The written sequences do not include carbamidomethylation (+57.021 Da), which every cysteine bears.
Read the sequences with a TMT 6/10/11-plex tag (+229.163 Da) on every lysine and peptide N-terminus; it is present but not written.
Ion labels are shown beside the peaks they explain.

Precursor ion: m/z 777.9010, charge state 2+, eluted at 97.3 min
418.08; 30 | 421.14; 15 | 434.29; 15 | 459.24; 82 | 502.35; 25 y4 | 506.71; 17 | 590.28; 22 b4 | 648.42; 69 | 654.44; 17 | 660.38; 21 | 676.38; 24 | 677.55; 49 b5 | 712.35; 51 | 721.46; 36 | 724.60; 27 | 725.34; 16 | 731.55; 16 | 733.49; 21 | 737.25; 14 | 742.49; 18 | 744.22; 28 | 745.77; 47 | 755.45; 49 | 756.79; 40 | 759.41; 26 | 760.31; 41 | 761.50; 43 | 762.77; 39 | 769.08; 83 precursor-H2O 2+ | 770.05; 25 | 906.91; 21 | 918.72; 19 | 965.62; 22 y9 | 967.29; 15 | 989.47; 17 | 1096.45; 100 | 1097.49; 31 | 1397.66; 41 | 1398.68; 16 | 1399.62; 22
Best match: ASSDSAASFEVVR
Est. probability: 0.90
Molecular formula: C63[13C]4H108N17[15N]O24
Calculated mass: 1553.7888 Da
Precursor error: -0.9 ppm
Cleavages seen: 3 of 12
From protein: Zinc finger protein 106 (ZNF106, Q9H2Y7)
Taxon: Homo sapiens
Measured neutral mass: 1553.787 Da
Order not fixed by the main ion series: A1-D4, A6-F9, E10-R13

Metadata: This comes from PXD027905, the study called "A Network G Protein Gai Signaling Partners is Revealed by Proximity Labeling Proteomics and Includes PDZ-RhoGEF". Organism: Homo sapiens. Digestion was done with trypsin. Mass spectrometer: Orbitrap Fusion. Fragmentation method: CID. Fragment tolerance: 0.5 m/z.